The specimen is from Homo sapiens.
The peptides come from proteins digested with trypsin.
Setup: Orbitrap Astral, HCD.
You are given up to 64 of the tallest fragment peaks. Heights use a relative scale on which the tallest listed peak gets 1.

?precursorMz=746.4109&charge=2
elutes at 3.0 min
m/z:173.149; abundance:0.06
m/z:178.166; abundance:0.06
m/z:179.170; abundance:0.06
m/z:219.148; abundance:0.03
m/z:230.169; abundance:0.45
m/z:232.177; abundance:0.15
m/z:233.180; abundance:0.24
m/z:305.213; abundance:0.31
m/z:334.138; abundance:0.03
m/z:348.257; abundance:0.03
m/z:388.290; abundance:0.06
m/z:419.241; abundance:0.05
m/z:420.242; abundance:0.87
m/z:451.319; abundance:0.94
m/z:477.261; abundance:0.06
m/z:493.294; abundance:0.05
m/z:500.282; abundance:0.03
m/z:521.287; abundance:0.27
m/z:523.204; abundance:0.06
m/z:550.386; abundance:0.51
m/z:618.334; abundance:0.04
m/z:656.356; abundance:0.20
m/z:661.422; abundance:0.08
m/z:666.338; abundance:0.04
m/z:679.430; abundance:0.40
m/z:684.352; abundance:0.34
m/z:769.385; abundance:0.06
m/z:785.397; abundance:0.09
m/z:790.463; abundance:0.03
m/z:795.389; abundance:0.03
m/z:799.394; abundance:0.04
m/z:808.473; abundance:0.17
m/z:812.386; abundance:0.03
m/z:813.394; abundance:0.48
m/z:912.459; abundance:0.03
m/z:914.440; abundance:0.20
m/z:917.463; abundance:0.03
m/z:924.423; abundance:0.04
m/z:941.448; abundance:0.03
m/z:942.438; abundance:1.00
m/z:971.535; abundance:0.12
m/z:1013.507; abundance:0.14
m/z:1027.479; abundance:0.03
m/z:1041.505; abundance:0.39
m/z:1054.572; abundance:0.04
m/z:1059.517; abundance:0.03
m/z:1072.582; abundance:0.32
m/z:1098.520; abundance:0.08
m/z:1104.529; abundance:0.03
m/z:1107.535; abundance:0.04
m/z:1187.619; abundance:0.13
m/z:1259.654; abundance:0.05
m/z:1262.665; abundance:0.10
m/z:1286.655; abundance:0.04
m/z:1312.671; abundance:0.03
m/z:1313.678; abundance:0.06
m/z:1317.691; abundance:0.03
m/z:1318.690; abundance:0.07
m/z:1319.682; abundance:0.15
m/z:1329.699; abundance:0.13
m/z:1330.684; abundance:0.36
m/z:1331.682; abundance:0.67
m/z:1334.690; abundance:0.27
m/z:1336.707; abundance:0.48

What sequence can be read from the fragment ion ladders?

Precursor (2+) at m/z 746.4109: neutral mass 1490.807 Da.

y ions read from the C-terminal end; the starting point is water plus a proton (19.018):
y1 451.319: +432.301 = K(+304.21)
y2 550.386: +99.067 = V
y3 679.430: +129.044 = E
y4 808.473: +129.043 = E
y5 971.535: +163.062 = Y
y6 1072.582: +101.047 = T
Delta mass, final y ion to intact peptide (MH+): 419.23 = D with the terminal +304.21

From a start of one proton (1.007), the b ions read from the N-terminal end:
b1 420.242: +419.235 = D with the terminal +304.21
b2 521.287: +101.045 = T
b3 684.352: +163.065 = Y
b4 813.394: +129.042 = E
b5 942.438: +129.044 = E
b6 1041.505: +99.067 = V
Last b ion to whole peptide (MH+, less water): 432.30 = K(+304.21)

Answer: the peptide is [+304.2071]-DTYEEVK[+304.2071], with calculated mass 1490.811 Da.

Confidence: almost certain
Peak labels: whole tag (305.21); b1 (420.24); y1 (451.32); y5-H2O++ (477.26); a2 (493.29); b2 (521.29); internal TYEE (523.20); y2 (550.39); a3 (656.36); y3-H2O (661.42); b3-H2O (666.34); y3 (679.43); b3 (684.35); a4 (785.40); y4-H2O (790.46); b4-H2O (795.39); y4 (808.47); b4 (813.39); a5 (914.44); b5-H2O (924.42); b5 (942.44); y5 (971.54); a6 (1013.51); b6 (1041.51); y6-H2O (1054.57); y6 (1072.58)